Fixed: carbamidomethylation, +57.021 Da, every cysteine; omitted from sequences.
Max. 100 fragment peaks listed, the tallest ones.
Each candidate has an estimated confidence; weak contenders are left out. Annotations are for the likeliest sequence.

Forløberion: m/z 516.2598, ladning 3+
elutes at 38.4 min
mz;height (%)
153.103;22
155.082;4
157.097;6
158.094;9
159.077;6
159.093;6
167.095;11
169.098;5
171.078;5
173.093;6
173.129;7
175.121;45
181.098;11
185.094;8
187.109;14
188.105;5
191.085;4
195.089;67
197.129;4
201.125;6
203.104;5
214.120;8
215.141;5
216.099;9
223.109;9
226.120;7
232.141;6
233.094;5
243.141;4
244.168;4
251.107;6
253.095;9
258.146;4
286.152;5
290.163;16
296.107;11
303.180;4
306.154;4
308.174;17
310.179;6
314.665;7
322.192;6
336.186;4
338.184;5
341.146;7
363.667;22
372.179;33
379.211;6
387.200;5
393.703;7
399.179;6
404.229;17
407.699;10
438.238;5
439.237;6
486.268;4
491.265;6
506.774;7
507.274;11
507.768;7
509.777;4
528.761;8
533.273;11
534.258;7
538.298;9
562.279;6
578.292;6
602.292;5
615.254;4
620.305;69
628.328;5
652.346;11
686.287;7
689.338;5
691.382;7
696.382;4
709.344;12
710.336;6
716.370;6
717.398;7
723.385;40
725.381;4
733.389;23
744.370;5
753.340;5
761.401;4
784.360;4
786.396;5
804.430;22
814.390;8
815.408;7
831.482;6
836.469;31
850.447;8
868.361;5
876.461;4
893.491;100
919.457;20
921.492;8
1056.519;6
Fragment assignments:
| m/z | ion |
|---|---|
| 175.121 | y1 +R |
| 303.180 | y2 +Q |
| 404.229 | y3 +T |
| 533.273 | y4 +E |
| 620.305 | y5 +S |
| 733.389 | y6 +I |
| 804.430 | y7 +A |
| 919.457 | y8 +D |
| 1056.519 | y9 +H |
| 528.761 | y9(2+) |
| 602.292 | y10(2+) +F |
| 491.265 | b4 |
| 628.328 | b5 +H |
| 314.665 | b5(2+) |
| 372.179 | b6(2+) +D |
| 814.390 | b7 +A |
| 407.699 | b7(2+) |
| 158.094 | y1-NH3 |
| 286.152 | y2-NH3 |
| 387.200 | y3-NH3 |
| 716.370 | y6-NH3 |
| 226.120 | b2-NH3 |
| 306.154 | b5-NH3(2+) |
| 363.667 | b6-NH3(2+) |
| 786.396 | a7 |
Match: KNTFHDAISETQR
Assignment confidence: secure, 99%
Molecular formula: C65H103N21O23; Calculated monoisotopic mass: 1545.7536 Da; Backbone bonds with an ion: 10 of 12; Taxon: Bombyx mori; Residues the ladder does not order: K1-T3
Further peaks fit a co-eluting peptide: HGIANVTYR (2+), giving b2 195.089, b3 308.174, y2 338.184, b4 379.211, y3 439.237, y4 538.298, y5 652.346, y6 723.385, y7 836.469, y8 893.491

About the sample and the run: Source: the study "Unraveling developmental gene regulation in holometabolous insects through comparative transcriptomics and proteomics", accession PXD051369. In terms of species, the sample is from Bombyx mori. Digest: trypsin. Spectra were acquired by HCD fragmentation; the instrument was Orbitrap Exploris 480.